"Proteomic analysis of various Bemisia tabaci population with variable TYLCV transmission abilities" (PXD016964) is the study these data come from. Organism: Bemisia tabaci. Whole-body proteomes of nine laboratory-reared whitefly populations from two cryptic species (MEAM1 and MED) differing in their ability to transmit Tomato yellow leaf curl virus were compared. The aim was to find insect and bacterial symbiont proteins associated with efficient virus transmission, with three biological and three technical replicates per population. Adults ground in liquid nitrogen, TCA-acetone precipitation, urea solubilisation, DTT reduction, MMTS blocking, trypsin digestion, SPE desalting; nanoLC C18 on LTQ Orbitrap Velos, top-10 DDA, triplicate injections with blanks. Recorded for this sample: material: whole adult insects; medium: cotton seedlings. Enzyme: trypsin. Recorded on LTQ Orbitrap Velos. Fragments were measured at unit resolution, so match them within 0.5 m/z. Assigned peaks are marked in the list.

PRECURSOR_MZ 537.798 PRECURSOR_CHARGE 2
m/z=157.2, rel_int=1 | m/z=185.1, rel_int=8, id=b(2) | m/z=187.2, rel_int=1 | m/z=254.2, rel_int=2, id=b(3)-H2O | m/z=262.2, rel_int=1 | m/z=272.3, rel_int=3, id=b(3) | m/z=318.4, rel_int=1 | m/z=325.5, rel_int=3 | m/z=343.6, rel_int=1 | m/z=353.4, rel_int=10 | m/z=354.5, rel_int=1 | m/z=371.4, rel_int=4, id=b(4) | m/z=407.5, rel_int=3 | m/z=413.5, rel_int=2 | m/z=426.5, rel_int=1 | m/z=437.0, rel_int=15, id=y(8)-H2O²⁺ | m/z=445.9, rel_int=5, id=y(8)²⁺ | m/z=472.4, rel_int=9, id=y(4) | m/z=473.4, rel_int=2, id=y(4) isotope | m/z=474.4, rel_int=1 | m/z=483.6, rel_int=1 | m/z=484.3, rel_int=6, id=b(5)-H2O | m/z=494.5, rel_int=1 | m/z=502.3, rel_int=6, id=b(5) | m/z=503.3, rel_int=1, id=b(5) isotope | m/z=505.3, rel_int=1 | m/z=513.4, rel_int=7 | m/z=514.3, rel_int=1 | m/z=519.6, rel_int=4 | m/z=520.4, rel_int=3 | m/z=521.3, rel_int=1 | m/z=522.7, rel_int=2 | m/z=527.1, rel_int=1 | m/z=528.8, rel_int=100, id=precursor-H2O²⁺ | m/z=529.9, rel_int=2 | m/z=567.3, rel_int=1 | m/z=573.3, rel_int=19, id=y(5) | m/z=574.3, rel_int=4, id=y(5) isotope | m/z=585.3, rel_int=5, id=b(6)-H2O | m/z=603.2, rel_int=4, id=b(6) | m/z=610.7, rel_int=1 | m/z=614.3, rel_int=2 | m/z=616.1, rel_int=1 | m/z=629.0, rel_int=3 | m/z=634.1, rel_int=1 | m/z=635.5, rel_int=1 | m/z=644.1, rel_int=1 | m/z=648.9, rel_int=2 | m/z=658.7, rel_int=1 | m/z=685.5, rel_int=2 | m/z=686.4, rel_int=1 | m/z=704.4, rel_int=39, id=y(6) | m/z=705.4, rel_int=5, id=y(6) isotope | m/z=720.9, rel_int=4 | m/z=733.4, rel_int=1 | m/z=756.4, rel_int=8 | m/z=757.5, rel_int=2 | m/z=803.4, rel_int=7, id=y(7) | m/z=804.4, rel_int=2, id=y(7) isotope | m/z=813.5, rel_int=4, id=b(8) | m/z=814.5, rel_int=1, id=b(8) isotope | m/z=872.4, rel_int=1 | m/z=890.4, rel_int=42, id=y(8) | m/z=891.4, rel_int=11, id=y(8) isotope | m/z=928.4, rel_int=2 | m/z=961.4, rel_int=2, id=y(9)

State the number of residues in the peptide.
Length: 10 residues.

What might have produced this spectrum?
  LASVMTPLDK (99%)